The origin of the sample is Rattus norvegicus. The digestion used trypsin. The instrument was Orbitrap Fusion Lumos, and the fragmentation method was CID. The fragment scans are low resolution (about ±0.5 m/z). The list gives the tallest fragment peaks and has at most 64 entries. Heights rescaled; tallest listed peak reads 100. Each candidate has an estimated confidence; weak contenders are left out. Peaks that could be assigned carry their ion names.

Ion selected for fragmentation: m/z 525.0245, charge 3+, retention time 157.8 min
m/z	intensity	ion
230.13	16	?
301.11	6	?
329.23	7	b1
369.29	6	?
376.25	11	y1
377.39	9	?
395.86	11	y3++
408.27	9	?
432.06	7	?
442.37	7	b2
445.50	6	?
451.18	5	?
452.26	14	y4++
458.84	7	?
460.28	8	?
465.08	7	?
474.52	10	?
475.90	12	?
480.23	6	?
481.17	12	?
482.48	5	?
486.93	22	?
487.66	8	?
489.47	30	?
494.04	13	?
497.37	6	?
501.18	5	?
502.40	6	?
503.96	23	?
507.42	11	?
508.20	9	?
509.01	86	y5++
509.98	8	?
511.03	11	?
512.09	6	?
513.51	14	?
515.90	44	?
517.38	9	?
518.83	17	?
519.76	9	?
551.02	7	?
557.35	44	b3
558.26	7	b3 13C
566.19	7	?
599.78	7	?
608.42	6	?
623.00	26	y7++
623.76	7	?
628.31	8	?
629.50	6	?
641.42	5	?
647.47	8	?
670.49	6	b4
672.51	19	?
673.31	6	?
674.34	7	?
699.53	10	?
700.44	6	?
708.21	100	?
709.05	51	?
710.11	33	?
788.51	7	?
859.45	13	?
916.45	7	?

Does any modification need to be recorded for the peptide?
Yes. To be listed: a TMT 6/10/11-plex tag on the N-terminus, a TMT 6/10/11-plex tag on K7 and a TMT 6/10/11-plex tag on K8.

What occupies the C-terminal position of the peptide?
K, that is, lysine.

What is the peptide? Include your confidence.
[+229.1629]-VLDILGK[+229.1629]K[+229.1629] (confidence 98%)

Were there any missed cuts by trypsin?
1 missed, following K7.